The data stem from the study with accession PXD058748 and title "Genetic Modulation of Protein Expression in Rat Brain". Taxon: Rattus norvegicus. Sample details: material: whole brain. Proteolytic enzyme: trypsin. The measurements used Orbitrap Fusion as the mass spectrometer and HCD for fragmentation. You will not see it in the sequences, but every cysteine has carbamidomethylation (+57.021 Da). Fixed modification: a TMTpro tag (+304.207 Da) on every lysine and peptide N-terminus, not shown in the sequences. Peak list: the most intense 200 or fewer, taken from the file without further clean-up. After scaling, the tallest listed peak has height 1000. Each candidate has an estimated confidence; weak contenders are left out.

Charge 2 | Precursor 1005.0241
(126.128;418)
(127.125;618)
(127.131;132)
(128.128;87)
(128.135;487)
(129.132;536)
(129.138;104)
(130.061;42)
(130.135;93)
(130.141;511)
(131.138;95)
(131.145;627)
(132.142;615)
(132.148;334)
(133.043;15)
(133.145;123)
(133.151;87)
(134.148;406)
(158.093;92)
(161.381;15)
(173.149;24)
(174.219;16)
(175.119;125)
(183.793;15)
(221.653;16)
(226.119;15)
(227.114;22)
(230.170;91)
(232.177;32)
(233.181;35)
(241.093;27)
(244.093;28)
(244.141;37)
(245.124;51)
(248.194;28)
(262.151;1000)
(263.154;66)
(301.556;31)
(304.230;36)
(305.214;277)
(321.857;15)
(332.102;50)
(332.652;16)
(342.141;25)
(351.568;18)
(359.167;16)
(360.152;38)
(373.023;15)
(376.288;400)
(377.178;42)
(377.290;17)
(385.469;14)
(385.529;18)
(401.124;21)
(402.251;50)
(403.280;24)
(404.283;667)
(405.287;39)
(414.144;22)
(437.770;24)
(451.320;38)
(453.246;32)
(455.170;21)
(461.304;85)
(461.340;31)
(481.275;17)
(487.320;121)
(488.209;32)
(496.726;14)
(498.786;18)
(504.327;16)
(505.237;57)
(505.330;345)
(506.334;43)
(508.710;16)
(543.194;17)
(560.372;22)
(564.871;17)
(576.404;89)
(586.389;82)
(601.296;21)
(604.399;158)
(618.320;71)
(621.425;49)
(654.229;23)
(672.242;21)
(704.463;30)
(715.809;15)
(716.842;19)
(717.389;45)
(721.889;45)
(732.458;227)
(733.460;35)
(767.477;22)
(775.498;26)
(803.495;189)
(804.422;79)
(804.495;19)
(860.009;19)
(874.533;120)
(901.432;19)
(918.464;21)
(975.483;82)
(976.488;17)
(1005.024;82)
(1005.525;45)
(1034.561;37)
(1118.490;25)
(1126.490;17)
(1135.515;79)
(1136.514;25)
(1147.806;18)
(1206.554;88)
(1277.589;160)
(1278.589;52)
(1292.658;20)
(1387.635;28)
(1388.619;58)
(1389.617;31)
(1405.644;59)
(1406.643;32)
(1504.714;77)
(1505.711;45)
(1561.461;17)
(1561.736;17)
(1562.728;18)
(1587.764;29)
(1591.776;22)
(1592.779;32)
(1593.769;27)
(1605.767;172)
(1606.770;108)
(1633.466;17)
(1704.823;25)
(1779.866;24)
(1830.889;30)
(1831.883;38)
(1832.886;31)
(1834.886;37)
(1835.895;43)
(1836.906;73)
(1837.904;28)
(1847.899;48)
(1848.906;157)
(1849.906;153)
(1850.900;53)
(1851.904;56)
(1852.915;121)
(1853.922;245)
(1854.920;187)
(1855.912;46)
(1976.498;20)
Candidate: VTVQAACGNSVLQDSR
Estimated confidence: confident, 99%
Elemental formula: C76[13C]7H142N24[15N]2O29S; Theoretical neutral mass: 2008.0332 Da; Backbone bonds with an ion: 15 of 15; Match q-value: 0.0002
Peak assignments:
175.119  y1
262.151  y2
377.178  y3
505.237  y4
618.320  y5
717.389  y6
804.422  y7
918.464  y8
975.483  y9
1135.515  y10
1206.554  y11
1277.589  y12
1405.644  y13
1504.714  y14
1605.767  y15
404.283  b1
505.330  b2
604.399  b3
732.458  b4
803.495  b5
874.533  b6
1034.561  b7
1292.658  b10
158.093  y1-NH3
244.141  y2-H2O
245.124  y2-NH3
359.167  y3-H2O
360.152  y3-NH3
488.209  y4-NH3
601.296  y5-NH3
901.432  y8-NH3
1118.490  y10-NH3
1387.635  y13-H2O
1388.619  y13-NH3
1587.764  y15-H2O
487.320  b2-H2O
586.389  b3-H2O
376.288  a1
576.404  a3
704.463  a4
775.498  a5
1005.024  precursor++
244.093  internal-QD
332.102  internal-CGN
133.043  immonium C(cam)
305.214  whole tag
126.128  tag reporter
127.125  tag reporter
127.131  tag reporter
128.128  tag reporter
128.135  tag reporter
129.132  tag reporter
129.138  tag reporter
130.135  tag reporter
130.141  tag reporter
131.138  tag reporter
131.145  tag reporter
132.142  tag reporter
132.148  tag reporter
133.145  tag reporter
133.151  tag reporter
134.148  tag reporter
263.154  y2 13C
377.290  a1 13C
405.287  b1 13C
506.334  b2 13C
733.460  b4 13C
804.495  b5 13C
976.488  y9 13C
1005.525  precursor++ 13C
1136.514  y10 13C
1278.589  y12 13C
1389.617  y13-NH3 13C
1406.643  y13 13C
1505.711  y14 13C
1606.770  y15 13C